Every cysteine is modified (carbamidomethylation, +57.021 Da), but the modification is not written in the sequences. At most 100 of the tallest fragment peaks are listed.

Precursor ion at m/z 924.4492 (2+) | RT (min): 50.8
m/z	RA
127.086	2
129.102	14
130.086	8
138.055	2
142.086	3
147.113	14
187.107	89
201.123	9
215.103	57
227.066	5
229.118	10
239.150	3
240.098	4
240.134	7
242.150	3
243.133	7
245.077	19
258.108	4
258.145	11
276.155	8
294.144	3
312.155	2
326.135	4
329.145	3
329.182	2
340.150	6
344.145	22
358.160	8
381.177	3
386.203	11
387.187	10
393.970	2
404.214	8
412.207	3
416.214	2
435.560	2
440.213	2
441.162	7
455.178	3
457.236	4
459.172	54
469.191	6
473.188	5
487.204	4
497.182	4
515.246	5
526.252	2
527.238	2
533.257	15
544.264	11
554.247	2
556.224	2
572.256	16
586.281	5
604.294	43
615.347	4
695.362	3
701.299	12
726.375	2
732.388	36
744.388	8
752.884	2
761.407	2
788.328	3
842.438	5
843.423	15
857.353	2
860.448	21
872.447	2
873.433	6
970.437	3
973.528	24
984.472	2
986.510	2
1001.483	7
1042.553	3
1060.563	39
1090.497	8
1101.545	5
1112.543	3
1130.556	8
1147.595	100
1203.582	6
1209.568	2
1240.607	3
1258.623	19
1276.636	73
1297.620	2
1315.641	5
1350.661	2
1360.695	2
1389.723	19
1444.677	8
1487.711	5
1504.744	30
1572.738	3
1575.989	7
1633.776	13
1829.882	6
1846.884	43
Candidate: DVEDLESSLQKAEQEK [high, 99%]
Modified residues: none
Molecular formula: C76H126N20O33
Calculated mass: 1846.8796 Da
Bonds covered: 14 of 15
Observed mass: 1846.884 Da
Stretches of unproven order: D1-V2
Fragment ions: y1 at 147.113, y2 at 276.155, y3 at 404.214, y4 at 533.257, y5 at 604.294, y6 at 732.388, y7 at 860.448, y8 at 973.528, y9 at 1060.563, y10 at 1147.595, y11 at 1276.636, y12 at 1389.723, y12^2+ at 695.362, y13 at 1504.744, y13^2+ at 752.884, b2 at 215.103, b3 at 344.145, b4 at 459.172, b5 at 572.256, b6 at 701.299, b7 at 788.328, b12 at 1315.641, b13 at 1444.677, b14 at 1572.738, y1-H2O at 129.102, y1-NH3 at 130.086, y2-H2O at 258.145, y3-H2O at 386.203, y3-NH3 at 387.187, y4-H2O at 515.246, y5-H2O at 586.281, y7-H2O at 842.438, y7-NH3 at 843.423, y9-H2O at 1042.553, y11-H2O at 1258.623, y13-NH3 at 1487.711, b3-H2O at 326.135, b4-H2O at 441.162, b5-H2O at 554.247, b8-H2O at 857.353, b9-H2O at 970.437, b12-H2O at 1297.620, a2 at 187.107, a5 at 544.264, int SL at 201.123, int ED-H2O at 227.066, int VE at 229.118, int EQ-H2O at 240.098, int LQ at 242.150, int LE at 243.133, int ED at 245.077, int EQ at 258.108, int AEQ at 329.145, int SLQ at 329.182, int EDL-H2O at 340.150, int EDL at 358.160, int SSLQ at 416.214, int EDLE at 487.204

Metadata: The analysed material came from Schistosoma mansoni. Sample conditions: material: esophageal fragment; time: adult, 45 days after mouse infection. Digestion protease: trypsin.